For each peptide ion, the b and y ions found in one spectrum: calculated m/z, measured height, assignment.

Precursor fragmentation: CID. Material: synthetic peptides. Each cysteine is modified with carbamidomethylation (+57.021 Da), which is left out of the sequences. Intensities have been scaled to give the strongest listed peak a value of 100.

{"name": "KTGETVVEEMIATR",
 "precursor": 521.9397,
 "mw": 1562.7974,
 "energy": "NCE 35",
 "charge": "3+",
 "mass_to_charge": [175.119,230.648,259.134,276.167,287.171,296.168,347.204,358.203,360.689,416.214,422.724,425.210,460.288,474.745,487.245,552.766,574.803,591.328,609.308,616.330,639.324,644.826,667.835,695.350,715.398,718.359,720.371,844.441,849.413,948.482,973.484,1104.524],
 "RelativeIntensity": [12,5,4,43,4,7,98,12,5,14,11,14,86,20,50,75,5,32,100,25,14,66,5,41,21,18,20,11,11,4,12,9],
 "annotation": ["y1","y4²⁺","b5²⁺","y2","b3","y5²⁺","y3","b7²⁺","y6²⁺","b4","b8²⁺","y7²⁺","y4","y8²⁺","b9²⁺","b10²⁺","y10²⁺","y5","b11²⁺","b6","y11²⁺","b12²⁺","y12²⁺","b13²⁺","b7","y13²⁺","y6","b8","y7","y8","b9","b10"]}

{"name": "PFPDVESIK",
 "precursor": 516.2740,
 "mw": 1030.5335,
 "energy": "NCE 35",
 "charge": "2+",
 "mass_to_charge": [245.128,394.213,467.748,575.340,690.367,787.420,934.488],
 "RelativeIntensity": [25,10,5,3,1,100,2],
 "annotation": ["b2","y7²⁺","y8²⁺","y5","y6","y7","y8"]}

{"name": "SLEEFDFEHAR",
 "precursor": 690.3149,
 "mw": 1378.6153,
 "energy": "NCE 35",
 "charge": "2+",
 "mass_to_charge": [201.123,246.156,330.166,383.215,387.680,459.209,461.214,512.258,525.736,567.741,590.257,603.259,606.277,646.799,659.326,721.304,774.353,868.372,921.421,997.415,1050.464,1134.474,1179.506,1205.511],
 "RelativeIntensity": [5,9,13,30,6,15,12,31,12,1,66,3,12,14,86,13,78,3,100,20,56,12,40,14],
 "annotation": ["b2","y2","b3","y3","y6²⁺","b4","y7²⁺","y4","y8²⁺","b9²⁺","y9²⁺","b10²⁺","b5","y10²⁺","y5","b6","y6","b7","y7","b8","y8","b9","y9","b10"]}

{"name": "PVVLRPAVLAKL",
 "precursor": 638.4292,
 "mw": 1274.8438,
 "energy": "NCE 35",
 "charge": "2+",
 "mass_to_charge": [197.128,260.197,296.197,331.234,367.240,409.281,416.774,444.318,473.316,508.834,540.369,543.386,565.382,572.882,589.903,711.476,733.472,832.540,867.577,945.624,980.661,1016.661,1079.730],
 "RelativeIntensity": [3,11,4,6,1,2,20,7,18,17,9,2,19,16,3,8,4,33,4,48,5,100,7],
 "annotation": ["b2","y2","b3","y3","b7²⁺","b4","b8²⁺","y4","b9²⁺","b10²⁺","y10²⁺","y5","b5","b11²⁺","y11²⁺","y7","b7","b8","y8","b9","y9","b10","y10"]}